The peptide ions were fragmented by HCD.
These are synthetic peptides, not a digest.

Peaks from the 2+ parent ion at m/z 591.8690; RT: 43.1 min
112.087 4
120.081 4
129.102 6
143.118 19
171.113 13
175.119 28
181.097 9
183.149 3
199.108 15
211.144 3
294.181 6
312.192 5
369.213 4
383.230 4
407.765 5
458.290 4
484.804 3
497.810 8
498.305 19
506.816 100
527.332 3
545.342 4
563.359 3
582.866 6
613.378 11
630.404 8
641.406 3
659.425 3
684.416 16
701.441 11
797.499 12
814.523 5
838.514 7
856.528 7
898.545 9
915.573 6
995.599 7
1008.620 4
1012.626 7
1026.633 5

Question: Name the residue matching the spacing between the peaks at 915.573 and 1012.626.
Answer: The step is 97.053; proline (P) has residue mass 97.053 and matches it.

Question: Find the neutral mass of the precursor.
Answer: 1181.723 Da; that is (m/z − 1.00728) times 2.

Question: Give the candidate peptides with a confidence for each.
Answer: GLPTLASVLRR
Posterior probability: 99%

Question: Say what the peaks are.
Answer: immonium R-NH3 = 112.09, a2 = 143.12, b2 = 171.11, y1 = 175.12, internal PT-H2O = 181.10, internal LP-CO = 183.15, internal PT = 199.11, internal LP = 211.14, internal LPT-H2O = 294.18, internal LPT = 312.19, b4 = 369.21, internal PTLA = 383.23, y7++ = 407.77, y8++ = 458.29, y9-H2O++ = 497.81, y9-NH3++ = 498.31, y9++ = 506.82, y10++ = 563.36, parent-H2O++ = 582.87, y5-NH3 = 613.38, y5 = 630.40, y6-NH3 = 684.42, y6 = 701.44, y7-NH3 = 797.50, y7 = 814.52, y8-NH3 = 898.55, y8 = 915.57, y9-NH3 = 995.60, b10 = 1008.62, y9 = 1012.63

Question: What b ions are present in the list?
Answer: b2, b4 and b10.

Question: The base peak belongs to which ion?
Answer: m/z 506.816 represents y9++, namely the last 9 residues (PTLASVLRR), charge 2+.